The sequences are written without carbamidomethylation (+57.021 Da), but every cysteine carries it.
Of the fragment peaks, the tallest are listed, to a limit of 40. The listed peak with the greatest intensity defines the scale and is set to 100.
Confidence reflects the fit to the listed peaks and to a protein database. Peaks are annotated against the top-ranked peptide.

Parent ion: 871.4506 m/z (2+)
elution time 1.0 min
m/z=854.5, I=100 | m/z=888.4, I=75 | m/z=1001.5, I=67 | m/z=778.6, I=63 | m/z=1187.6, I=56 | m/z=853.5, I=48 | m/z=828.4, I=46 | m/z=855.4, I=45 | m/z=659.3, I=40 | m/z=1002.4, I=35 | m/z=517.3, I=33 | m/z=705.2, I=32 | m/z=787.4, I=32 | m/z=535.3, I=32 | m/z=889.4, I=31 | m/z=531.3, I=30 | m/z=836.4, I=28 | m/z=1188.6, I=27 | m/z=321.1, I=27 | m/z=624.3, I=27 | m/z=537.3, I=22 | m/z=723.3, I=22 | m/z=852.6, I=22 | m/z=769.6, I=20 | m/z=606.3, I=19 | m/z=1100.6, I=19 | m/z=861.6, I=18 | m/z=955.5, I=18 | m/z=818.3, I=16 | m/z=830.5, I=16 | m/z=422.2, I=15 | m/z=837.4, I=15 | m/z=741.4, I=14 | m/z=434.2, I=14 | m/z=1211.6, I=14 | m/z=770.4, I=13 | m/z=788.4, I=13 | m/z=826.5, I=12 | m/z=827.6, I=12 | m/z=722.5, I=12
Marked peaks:
531.3	y4
659.3	y5 +Q
787.4	y6 +Q
888.4	y7 +T
1001.5	y8 +I
1100.6	y9 +V
1187.6	y10 +S
778.6	y14^2+
741.4	b8
854.5	b9 +I
955.5	b10 +T
1211.6	b12 +QQ
537.3	b6-H2O
624.3	b7-H2O
723.3	b8-H2O
836.4	b9-H2O
788.4	y6 iso1
837.4	b9-H2O iso1
855.4	b9 iso1
889.4	y7 iso1
1002.4	y8 iso1
1188.6	y10 iso1
Putative peptide: DAPASISVITQQDLQR [0.99]
Formula: C73H124N22O27
Intensity explained: 66%
Bond coverage: 8 of 15
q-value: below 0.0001
Precursor neutral mass: 1740.887 Da
Stretches of unproven order: D1-A2, P3-I6, D13-R16

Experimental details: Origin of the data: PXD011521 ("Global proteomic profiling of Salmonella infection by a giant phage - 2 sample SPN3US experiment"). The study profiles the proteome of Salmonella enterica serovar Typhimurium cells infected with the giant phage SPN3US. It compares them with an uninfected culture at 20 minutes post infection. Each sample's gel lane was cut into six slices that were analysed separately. The protease used was trypsin. The data come from LTQ Orbitrap Velos. Fragment m/z values are accurate only to about 0.5.